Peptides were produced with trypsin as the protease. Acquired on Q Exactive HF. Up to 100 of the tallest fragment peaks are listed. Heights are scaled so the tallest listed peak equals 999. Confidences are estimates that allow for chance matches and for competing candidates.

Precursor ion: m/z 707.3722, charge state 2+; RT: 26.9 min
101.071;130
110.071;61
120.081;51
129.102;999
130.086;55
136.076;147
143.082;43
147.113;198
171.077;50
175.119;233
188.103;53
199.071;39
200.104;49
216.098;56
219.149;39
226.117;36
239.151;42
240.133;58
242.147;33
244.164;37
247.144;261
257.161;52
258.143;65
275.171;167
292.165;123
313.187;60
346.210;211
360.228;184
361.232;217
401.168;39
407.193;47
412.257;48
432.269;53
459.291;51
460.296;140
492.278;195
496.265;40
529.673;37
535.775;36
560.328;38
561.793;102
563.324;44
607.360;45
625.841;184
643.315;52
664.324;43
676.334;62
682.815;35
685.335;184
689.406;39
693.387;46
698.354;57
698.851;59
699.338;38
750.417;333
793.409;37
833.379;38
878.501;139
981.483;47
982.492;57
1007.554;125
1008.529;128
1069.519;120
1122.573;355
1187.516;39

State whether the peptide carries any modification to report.
No reportable modification.

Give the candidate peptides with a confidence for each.
YKDEKGYLLER
Estimated probability: 99%

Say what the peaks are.
| m/z | ion |
|---|---|
| 136.076 | Imm-Y |
| 175.119 | y1 |
| 292.165 | b2 |
| 407.193 | b3 |
| 561.793 | y9++ |
| 625.841 | y10++ |
| 664.324 | b5 |
| 693.387 | y5 |
| 698.851 | precursor-NH3++ |
| 750.417 | y6 |
| 878.501 | y7 |
| 1007.554 | y8 |
| 1122.573 | y9 |

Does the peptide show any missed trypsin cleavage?
The sequence shows 2: after K2 and K5.

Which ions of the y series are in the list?
y1, y5, y6, y7, y8, y9 and y10.

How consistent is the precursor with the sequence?
With a calculated m/z of 707.3723, the error comes to -0.1 ppm.